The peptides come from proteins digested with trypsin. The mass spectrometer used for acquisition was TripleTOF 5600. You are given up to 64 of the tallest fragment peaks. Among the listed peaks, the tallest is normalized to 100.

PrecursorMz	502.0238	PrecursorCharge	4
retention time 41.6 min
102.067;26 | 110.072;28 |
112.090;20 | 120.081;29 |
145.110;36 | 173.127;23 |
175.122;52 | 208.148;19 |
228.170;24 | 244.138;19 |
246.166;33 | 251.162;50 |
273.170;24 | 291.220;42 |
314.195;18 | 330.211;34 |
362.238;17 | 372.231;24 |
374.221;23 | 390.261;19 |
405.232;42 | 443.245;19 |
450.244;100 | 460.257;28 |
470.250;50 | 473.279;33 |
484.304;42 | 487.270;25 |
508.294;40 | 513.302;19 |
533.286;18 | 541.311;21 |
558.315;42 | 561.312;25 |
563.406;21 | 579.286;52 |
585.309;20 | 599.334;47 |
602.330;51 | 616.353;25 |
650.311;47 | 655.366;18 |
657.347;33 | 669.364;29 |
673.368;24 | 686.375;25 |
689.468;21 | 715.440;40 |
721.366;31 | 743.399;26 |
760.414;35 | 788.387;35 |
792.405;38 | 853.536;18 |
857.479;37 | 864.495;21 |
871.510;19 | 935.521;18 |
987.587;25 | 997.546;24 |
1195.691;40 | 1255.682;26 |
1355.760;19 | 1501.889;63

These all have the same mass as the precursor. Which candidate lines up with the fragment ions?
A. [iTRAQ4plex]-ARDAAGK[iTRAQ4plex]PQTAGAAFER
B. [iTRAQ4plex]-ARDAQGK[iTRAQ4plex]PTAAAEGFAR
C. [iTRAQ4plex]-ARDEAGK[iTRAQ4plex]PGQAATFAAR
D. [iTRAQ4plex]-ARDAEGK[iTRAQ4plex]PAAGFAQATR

It's B: [iTRAQ4plex]-ARDAQGK[iTRAQ4plex]PTAAAEGFAR. Matched ions (b and y): 7 for A, 13 for B, 3 for C and 5 for D.

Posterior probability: 99%
Fragment matches: 120.081 is Imm-F | 145.110 is tag ion | 175.122 is y1 | 244.138 is b3^2 | 405.232 is b9^3 | 450.244 is y4 | 470.250 is b3-NH3 | 487.270 is b3 | 508.294 is b7^2 | 558.315 is b4 | 579.286 is y5 | 686.375 is b5 | 721.366 is y7 | 743.399 is b6 | 792.405 is y8 | 1195.691 is b9-H2O | 1355.760 is b11